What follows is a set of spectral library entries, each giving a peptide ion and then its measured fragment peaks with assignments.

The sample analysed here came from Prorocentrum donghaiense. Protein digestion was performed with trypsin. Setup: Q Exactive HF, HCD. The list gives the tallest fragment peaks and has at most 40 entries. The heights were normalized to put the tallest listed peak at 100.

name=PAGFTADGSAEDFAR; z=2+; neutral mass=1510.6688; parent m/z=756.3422
m/e & rel. int. % & annotation \\
120.0806 & 32 & imm. F \\
129.1022 & 12 &  \\
136.0755 & 12 &  \\
141.1019 & 79 & a(2) \\
147.1125 & 9 &  \\
159.0761 & 9 & int(SA) \\
169.0968 & 69 & b(2) \\
173.0916 & 8 & int(TA) \\
175.1185 & 22 & y(1) \\
177.1022 & 8 & int(GF-CO) \\
185.1646 & 10 &  \\
205.0970 & 9 & int(GF) \\
213.1600 & 14 &  \\
226.1180 & 100 & b(3) \\
235.1069 & 4 &  \\
246.1545 & 4 & y(2) \\
284.1960 & 21 &  \\
306.1449 & 4 & int(GFT) \\
345.1906 & 65 & a(4) \\
359.1717 & 4 &  \\
373.1860 & 24 & b(4) \\
377.1828 & 4 & int(AGFT) \\
393.2233 & 44 & y(3) \\
456.2221 & 10 & b(5)-H2O \\
508.2503 & 14 & y(4) \\
527.2609 & 7 & b(6)-H2O \\
637.2917 & 7 & y(5) \\
660.2943 & 9 & b(7) \\
708.3280 & 12 & y(6) \\
795.3638 & 10 & y(7) \\
852.3820 & 76 & y(8) \\
915.4742 & 8 &  \\
967.4065 & 43 & y(9) \\
1016.5256 & 7 &  \\
1038.4449 & 48 & y(10) \\
1081.5790 & 12 &  \\
1139.4922 & 67 & y(11) \\
1286.5653 & 10 & y(12) \\
1343.5790 & 33 & y(13) \\
1414.6133 & 15 & y(14) \\
END
Assignment confidence: very high, 99%

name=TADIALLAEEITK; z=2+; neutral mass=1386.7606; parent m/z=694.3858
m/e & rel. int. % & annotation \\
101.0712 & 10 &  \\
120.0808 & 12 &  \\
129.1023 & 19 & y(1)-H2O \\
130.0649 & 7 &  \\
145.0968 & 49 & a(2) \\
147.1123 & 12 & y(1) \\
159.0912 & 16 &  \\
173.0918 & 46 & b(2) \\
175.1191 & 8 &  \\
185.1282 & 14 & int(IA) \\
186.1230 & 17 &  \\
201.0885 & 8 & int(AE) \\
201.1229 & 32 & int(DI-CO) \\
215.1392 & 8 & int(IT) \\
229.1182 & 12 & int(DI) \\
243.1334 & 6 & int(EI) \\
248.1599 & 19 & y(2) \\
288.1181 & 100 & b(3) \\
298.2122 & 9 & int(IAL) \\
300.1545 & 14 & int(ADI) \\
330.1282 & 12 & int(AEE) \\
359.1555 & 9 &  \\
361.2444 & 11 & y(3) \\
373.2090 & 11 & a(4) \\
401.2072 & 8 & b(4) \\
413.2384 & 7 & int(DIAL) \\
443.2132 & 12 & int(LAEE) \\
454.2268 & 12 & b(5)-H2O \\
472.2381 & 11 & b(5) \\
490.2883 & 13 & y(4) \\
585.3199 & 7 & b(6) \\
619.3311 & 9 & y(5) \\
627.3309 & 7 &  \\
690.3652 & 29 & y(6) \\
692.3011 & 7 &  \\
803.4488 & 24 & y(7) \\
805.3794 & 10 &  \\
916.5353 & 19 & y(8) \\
987.5684 & 33 & y(9) \\
1215.7001 & 8 &  \\
END
Assignment confidence: very high, 99%